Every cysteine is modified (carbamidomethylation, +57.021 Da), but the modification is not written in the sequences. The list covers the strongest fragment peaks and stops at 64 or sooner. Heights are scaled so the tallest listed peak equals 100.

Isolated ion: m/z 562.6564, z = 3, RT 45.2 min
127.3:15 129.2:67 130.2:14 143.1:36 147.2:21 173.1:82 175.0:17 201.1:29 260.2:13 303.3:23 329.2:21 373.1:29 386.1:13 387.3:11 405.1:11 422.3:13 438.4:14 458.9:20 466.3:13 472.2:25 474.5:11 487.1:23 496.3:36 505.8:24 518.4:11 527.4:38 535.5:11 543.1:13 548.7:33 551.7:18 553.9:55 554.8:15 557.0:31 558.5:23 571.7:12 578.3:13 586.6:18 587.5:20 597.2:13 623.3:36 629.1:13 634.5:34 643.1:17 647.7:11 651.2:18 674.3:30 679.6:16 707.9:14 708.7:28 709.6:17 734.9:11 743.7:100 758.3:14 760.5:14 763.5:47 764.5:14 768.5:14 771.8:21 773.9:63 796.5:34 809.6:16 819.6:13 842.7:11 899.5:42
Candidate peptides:
  SLAGLATKDAVAGLDKR 99%
Modified residues: none | Precursor mass error: +0.1 ppm | Explained intensity: 29% | Backbone bonds with an ion: 8 of 16 | From protein: Translation initiation factor 2 (TK0001_5588, A0A2N9AXV3) | Protein's organism: Methylorubrum extorquens | Order not fixed by the main ion series: S1-L2, T7-A10, V11-D15
Ion assignments:
y(1): 175.0
y(2): 303.3
y(7): 758.3
y(11)(2+): 587.5
y(12)(2+): 623.3
y(13)(2+): 679.6
y(14)(2+): 707.9
y(15)(2+): 743.7
y(15)(3+): 496.3
b(2): 201.1
b(4): 329.2
a(2): 173.1
b(13)(2+) or y(11)-18(2+): 578.3
p-18(3+): 557.0

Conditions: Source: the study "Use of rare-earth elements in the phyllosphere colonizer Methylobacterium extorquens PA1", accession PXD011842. This sample is of Methylorubrum extorquens PA1 origin. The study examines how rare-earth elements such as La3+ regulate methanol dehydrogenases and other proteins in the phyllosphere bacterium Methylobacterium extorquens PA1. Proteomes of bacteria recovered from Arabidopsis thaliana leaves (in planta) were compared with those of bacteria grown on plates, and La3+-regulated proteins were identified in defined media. Experimental condition: strain: PA1; material: bacterial cells; setting: in planta (Arabidopsis thaliana phyllosphere). Proteins were subjected to digestion with trypsin. The spectra come from Orbitrap Fusion, and fragmentation was by HCD. The fragment scans are low resolution (about ±0.5 m/z).